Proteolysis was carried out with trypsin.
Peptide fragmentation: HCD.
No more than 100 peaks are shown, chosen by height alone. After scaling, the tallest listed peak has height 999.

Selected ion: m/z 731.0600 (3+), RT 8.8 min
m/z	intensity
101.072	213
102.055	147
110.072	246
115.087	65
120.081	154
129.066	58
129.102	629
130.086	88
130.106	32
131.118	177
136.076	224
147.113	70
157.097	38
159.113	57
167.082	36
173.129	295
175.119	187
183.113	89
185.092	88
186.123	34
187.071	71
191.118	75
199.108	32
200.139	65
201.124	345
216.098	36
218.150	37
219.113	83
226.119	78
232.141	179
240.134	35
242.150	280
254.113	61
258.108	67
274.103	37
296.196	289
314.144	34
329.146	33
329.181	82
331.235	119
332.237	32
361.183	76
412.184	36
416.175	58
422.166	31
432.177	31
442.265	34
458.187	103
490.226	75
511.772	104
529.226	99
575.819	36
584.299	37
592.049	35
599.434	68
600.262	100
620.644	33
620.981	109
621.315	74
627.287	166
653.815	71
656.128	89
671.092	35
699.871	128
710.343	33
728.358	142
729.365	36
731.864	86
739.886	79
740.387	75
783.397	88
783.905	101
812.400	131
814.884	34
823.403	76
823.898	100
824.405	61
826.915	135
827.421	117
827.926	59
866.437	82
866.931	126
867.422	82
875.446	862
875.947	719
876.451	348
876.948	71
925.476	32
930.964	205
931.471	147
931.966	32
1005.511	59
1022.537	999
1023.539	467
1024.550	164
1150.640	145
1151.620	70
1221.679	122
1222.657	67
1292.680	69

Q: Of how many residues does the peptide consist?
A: Residue count: 21.

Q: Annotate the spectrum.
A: y1 (175.119), y2 (232.141), y3 (361.183), y4 (490.226), y5 (627.287), y5++ (314.144), y7 (812.400), y8 (925.476), y9 (1022.537), y9++ (511.772), y10 (1150.640), y10++ (575.819), y11 (1221.679), y14++ (739.886), y15++ (783.397), y16++ (826.915), y17++ (875.446), b2 (201.124), b4 (442.265), y9-NH3 (1005.511), y17-H2O++ (866.437), y17-NH3++ (866.931), y18-NH3++ (930.964), b2-H2O (183.113), b3-H2O (296.196), b12-H2O (1151.620), a2 (173.129), internal PS-CO (157.097), internal PS-H2O (167.082), internal PS (185.092), internal GK (186.123), internal GE (187.071), internal AK (200.139), internal QP (226.119), internal LQ (242.150), internal GEA (258.108), internal SGE (274.103), internal PSSG (329.146), internal SLQ (329.181), internal PSSGE (458.187), internal PSSGEA (529.226), imm(Q) (101.072), imm(E) (102.055), imm(H) (110.072), y14++ 13C (740.387), y15++ 13C (783.905), y16++ 13C (827.421), y16++ 13C2 (827.926), y17++ 13C (875.947), y17++ 13C2 (876.451), y17++ 13C3 (876.948), y18-NH3++ 13C (931.471), y18-NH3++ 13C2 (931.966), y9 13C (1023.539), y9 13C2 (1024.550)

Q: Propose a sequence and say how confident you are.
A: LSLQPSSGEAAKPLGKHEEGR
Certainty: 90%
Competing matches: none close

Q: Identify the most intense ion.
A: m/z 1022.537 is assigned as y9, that is, the last 9 residues (PLGKHEEGR), charge 1+.

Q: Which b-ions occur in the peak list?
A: b2 and b4.